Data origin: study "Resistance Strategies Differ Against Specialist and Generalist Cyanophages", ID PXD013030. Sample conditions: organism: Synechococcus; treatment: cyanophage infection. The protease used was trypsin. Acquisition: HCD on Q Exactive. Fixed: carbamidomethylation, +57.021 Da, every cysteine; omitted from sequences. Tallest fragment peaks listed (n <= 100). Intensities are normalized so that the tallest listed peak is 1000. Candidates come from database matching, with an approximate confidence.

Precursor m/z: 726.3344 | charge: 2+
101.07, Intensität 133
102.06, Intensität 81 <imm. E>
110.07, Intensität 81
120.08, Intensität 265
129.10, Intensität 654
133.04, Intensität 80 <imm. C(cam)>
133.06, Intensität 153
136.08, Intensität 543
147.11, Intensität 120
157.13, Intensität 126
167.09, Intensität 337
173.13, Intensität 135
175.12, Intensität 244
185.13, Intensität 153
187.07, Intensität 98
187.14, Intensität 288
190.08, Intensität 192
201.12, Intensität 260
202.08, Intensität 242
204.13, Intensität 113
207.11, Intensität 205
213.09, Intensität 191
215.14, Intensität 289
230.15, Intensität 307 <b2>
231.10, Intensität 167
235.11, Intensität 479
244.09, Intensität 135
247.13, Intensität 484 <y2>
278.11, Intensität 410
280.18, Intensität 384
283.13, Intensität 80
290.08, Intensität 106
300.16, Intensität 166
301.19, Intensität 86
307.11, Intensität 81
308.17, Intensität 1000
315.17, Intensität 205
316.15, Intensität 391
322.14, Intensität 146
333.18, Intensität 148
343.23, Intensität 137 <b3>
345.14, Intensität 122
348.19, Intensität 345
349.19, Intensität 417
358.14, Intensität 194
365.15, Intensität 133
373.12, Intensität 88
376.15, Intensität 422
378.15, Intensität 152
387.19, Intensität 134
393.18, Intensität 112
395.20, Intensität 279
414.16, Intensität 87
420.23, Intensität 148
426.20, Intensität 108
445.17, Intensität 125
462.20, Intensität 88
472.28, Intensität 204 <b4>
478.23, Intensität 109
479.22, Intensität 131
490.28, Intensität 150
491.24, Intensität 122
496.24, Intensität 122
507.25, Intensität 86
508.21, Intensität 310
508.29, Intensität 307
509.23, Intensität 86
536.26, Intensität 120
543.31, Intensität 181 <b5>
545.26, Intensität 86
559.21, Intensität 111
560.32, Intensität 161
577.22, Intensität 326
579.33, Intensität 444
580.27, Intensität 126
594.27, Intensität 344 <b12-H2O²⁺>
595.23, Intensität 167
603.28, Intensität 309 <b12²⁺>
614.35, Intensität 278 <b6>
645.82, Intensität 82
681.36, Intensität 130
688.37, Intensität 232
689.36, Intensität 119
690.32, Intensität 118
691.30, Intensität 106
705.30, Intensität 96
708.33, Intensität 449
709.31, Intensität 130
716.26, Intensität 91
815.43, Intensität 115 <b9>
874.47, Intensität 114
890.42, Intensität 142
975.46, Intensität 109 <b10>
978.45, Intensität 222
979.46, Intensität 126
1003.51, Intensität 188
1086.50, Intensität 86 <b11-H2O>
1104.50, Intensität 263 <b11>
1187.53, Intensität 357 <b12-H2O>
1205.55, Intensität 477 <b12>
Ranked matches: {"TKIEAAGGSCETLD": "99%"}
PTMs: only the fixed ones | Formula: C58H98N16O25S | Theoretical neutral mass: 1450.6610 Da | Cleavages seen: 9 of 13 | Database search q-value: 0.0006 | Observed mass: 1450.654 Da | Residues the ladder does not order: T1-K2, G7-S9, L13-D14